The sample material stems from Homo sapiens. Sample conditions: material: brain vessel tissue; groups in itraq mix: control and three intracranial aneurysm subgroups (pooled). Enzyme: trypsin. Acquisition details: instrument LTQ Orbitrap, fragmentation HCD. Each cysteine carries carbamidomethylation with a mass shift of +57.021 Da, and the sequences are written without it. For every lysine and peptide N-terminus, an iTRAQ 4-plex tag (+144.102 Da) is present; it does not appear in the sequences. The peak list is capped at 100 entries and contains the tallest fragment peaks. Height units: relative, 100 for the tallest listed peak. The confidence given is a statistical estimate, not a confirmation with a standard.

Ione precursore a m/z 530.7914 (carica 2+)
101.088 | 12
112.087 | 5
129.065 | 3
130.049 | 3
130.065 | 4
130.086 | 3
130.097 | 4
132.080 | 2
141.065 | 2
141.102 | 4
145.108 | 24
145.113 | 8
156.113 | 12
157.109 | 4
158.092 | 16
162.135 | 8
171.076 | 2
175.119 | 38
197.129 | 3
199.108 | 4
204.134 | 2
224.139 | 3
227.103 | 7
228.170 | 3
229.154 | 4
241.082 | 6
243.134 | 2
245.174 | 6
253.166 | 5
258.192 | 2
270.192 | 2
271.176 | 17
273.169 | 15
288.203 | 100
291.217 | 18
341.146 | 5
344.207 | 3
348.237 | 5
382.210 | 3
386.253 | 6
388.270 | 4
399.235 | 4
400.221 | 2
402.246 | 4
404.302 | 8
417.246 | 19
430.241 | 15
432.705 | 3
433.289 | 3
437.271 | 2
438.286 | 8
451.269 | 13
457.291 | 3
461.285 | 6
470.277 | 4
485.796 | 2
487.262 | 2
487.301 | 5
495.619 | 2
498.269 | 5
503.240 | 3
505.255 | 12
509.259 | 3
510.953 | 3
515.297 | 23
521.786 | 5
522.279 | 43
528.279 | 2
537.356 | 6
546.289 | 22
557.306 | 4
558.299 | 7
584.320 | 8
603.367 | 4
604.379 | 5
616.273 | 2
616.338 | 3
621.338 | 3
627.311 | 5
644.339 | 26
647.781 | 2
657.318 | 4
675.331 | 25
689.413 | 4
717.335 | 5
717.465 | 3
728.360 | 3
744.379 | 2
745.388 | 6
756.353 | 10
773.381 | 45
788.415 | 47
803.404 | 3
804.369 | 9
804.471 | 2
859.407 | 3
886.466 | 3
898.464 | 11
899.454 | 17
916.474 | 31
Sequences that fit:
* QLEEELR (firm)
Modified residues: only the fixed ones; Molecular formula: C42[13C]3H77N12[15N]O16; Calculated mass: 1059.5682 Da; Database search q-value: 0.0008; Neutral mass: 1059.568 Da; Order taken from the database: none
Peak identities: 112.087 imm. R-17; 145.108 cleaved tag; 157.109 y1-18; 158.092 y1-17; 175.119 y1; 243.134 internal LE; 245.174 a1; 270.192 y2-18; 271.176 y2-17; 273.169 b1; 288.203 y2; 386.253 b2; 399.235 y3-18; 400.221 y3-17; 417.246 y3; 487.301 a3; 498.269 b3-17; 515.297 b3; 521.786 precursor-18^2+; 522.279 precursor-17^2+; 528.279 y4-18; 546.289 y4; 627.311 b4-17; 644.339 b4; 657.318 y5-18; 675.331 y5; 745.388 a5; 756.353 b5-17; 773.381 b5; 788.415 y6; 886.466 b6